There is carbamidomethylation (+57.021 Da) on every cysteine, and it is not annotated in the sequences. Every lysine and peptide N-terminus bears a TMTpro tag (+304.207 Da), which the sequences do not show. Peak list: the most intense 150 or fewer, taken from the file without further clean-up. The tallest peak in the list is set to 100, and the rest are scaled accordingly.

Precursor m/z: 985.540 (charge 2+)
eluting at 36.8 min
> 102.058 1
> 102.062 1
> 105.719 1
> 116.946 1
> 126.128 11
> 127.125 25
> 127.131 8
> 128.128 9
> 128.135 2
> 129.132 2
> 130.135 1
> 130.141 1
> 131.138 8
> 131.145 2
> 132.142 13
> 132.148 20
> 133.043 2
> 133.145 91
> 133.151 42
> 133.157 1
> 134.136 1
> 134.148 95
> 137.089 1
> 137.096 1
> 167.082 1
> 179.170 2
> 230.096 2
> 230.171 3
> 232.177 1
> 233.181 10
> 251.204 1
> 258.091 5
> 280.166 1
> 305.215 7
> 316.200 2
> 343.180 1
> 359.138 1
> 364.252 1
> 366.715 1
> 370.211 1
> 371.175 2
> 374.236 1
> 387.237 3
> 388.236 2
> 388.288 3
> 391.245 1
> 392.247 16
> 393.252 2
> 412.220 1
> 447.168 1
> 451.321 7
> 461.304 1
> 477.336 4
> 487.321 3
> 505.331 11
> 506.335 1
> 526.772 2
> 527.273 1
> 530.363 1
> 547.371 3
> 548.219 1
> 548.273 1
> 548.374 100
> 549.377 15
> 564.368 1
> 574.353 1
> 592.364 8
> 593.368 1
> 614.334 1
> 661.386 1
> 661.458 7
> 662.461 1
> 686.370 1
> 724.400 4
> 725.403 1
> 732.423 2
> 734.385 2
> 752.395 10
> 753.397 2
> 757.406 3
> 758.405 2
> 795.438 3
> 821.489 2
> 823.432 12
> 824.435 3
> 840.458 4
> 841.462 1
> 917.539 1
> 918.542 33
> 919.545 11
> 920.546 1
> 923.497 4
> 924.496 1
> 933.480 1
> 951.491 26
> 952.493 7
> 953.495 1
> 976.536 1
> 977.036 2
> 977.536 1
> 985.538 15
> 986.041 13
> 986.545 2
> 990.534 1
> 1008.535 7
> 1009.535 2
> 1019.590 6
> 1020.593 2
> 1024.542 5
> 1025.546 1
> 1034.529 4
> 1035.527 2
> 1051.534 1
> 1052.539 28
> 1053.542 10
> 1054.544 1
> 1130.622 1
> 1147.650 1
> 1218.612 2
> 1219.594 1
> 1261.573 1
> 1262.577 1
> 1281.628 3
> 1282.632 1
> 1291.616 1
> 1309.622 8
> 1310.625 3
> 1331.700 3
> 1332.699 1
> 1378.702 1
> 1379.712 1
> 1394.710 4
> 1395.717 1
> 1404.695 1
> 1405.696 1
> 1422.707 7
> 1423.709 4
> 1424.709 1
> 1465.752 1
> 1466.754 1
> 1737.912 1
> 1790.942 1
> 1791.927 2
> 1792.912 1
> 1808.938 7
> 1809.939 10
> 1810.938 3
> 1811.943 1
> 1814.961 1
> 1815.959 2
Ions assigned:
ion	m/z
reporter ion	126.128
reporter ion	127.125
reporter ion	127.131
reporter ion	128.128
reporter ion	128.135
reporter ion	129.132
reporter ion	130.135
reporter ion	130.141
reporter ion	131.138
reporter ion	131.145
reporter ion	132.142
reporter ion	132.148
immonium C(cam)	133.043
reporter ion	133.145
reporter ion	133.151
reporter ion	133.157
reporter ion	134.148
internal PC-CO	230.096
internal PC	258.091
cleaved tag	305.215
internal TPC	359.138
a1	364.252
internal PCI	371.175
b1	392.247
b1 M+1	393.252
internal SCAQ	447.168
y1	451.321
a2	477.336
b2-H2O	487.321
b2	505.331
b2 M+1	506.335
y2-H2O	530.363
y2	548.374
y2 M+1	549.377
a3	564.368
b3-H2O	574.353
b3	592.364
b3 M+1	593.368
y3	661.458
y3 M+1	662.461
a4	724.400
a4 M+1	725.403
b4-H2O	734.385
b4	752.395
b4 M+1	753.397
a5	795.438
y4	821.489
b5	823.432
b5 M+1	824.435
y5	918.542
y5 M+1	919.545
y5 M+2	920.546
a6	923.497
a6 M+1	924.496
b6-H2O	933.480
b6	951.491
b6 M+1	952.493
b6 M+2	953.495
prec-H2O²⁺	976.536
prec-NH3²⁺	977.036
prec-NH3²⁺ M+1	977.536
prec²⁺	985.538
prec²⁺ M+1	986.041
prec²⁺ M+2	986.545
y6	1019.590
y6 M+1	1020.593
a7	1024.542
a7 M+1	1025.546
b7-H2O	1034.529
b7-H2O M+1	1035.527
b7	1052.539
b7 M+1	1053.542
b7 M+2	1054.544
y7-NH3	1130.622
y7	1147.650
a9	1281.628
a9 M+1	1282.632
b9-H2O	1291.616
b9	1309.622
b9 M+1	1310.625
a10	1394.710
a10 M+1	1395.717
b10-H2O	1404.695
b10-H2O M+1	1405.696
b10	1422.707
b10 M+1	1423.709
b10 M+2	1424.709
y10	1465.752
y10 M+1	1466.754
Candidate peptides:
1. SISCAQTPCIPK (confidence 99%)
Theoretical neutral mass: 1969.0622 Da
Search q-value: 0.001
Protein match: Pro-interleukin-16 (IL16, Q14005)
Position in protein: 1008-1019
Neutral mass: 1969.065 Da
Specificity: one end was not made by the enzyme
Residues the ladder does not order: none

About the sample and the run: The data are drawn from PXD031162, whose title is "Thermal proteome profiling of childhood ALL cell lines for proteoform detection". Material from Homo sapiens was analysed. The protease used was trypsin. How were the spectra acquired? On Q Exactive HF, using HCD.